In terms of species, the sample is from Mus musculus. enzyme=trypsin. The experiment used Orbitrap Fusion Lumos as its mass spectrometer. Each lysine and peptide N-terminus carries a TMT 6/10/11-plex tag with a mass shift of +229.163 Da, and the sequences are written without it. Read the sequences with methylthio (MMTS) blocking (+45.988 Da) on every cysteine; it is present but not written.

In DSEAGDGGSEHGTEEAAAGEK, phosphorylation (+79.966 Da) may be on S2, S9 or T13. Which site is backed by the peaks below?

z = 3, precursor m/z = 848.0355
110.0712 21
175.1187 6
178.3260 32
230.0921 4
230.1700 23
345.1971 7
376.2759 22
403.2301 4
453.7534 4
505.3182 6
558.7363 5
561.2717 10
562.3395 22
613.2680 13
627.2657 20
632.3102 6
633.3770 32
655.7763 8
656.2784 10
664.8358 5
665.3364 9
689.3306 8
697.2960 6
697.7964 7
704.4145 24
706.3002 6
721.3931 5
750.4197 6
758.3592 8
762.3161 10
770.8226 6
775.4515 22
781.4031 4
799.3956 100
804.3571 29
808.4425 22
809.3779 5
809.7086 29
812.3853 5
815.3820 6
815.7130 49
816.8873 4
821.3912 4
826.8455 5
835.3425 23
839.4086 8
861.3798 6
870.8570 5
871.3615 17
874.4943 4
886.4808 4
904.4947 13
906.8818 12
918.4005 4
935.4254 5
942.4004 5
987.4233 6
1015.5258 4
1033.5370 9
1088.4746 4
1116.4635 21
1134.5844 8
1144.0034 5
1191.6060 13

y11^2+ at 664.8358, y9 at 1134.5844 and y10 at 1191.6060: consistent with S9, not with T13. b3 at 561.2717, b5 at 689.3306 and b6 at 804.3571 will fit S9 but will not fit S2. The peptide is DSEAGDGGS(+79.97)EHGTEEAAAGEK; the site is S9.

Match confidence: 99%
Matched peaks:
- 110.0712: H immonium
- 230.1700: intact tag
- 345.1971: b1
- 376.2759: y1
- 505.3182: y2
- 561.2717: b3
- 562.3395: y3
- 627.2657: b11-98^2+
- 632.3102: b4
- 633.3770: y4
- 655.7763: b12-98^2+
- 656.2784: b12-98^2+ iso1
- 664.8358: y11^2+
- 689.3306: b5
- 704.4145: y5
- 706.3002: b13-98^2+
- 770.8226: b14-98^2+
- 775.4515: y6
- 804.3571: b6
- 815.3820: precursor-98^3+
- 835.3425: b15-98^2+
- 861.3798: b7
- 870.8570: b16-98^2+
- 886.4808: y7-18
- 904.4947: y7
- 918.4005: b8
- 987.4233: b9-98
- 1015.5258: y8-18
- 1033.5370: y8
- 1116.4635: b10-98
- 1134.5844: y9
- 1191.6060: y10